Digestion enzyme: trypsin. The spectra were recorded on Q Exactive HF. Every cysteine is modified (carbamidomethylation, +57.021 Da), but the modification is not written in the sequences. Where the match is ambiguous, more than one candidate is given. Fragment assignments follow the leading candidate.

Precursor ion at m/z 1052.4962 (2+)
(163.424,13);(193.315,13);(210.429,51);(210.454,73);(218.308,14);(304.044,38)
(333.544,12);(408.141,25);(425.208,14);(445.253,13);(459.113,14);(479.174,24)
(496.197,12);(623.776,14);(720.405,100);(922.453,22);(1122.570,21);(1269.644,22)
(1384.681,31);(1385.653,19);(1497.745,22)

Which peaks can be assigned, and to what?
408.141 is b3, 425.208 is y3, 479.174 is b4, 720.405 is y6, 922.453 is y8, 1122.570 is y10, 1269.644 is y11, 1384.681 is y12, 1497.745 is y13

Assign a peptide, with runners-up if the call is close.
DEYAQIDFTVSDPVVSYR [0.99]

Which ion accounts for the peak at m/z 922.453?
The ion y8 gives the peak at m/z 922.453; it corresponds to the last 8 residues (SDPVVSYR), charge 1+.

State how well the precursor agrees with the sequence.
Referenced to the computed m/z of 1052.4971, the error is -0.9 ppm.

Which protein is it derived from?
Translation elongation factor 2 family protein, putative (TGME49_205470, S8F5K7), residues 657 to 674.

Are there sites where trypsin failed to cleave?
Count: 0.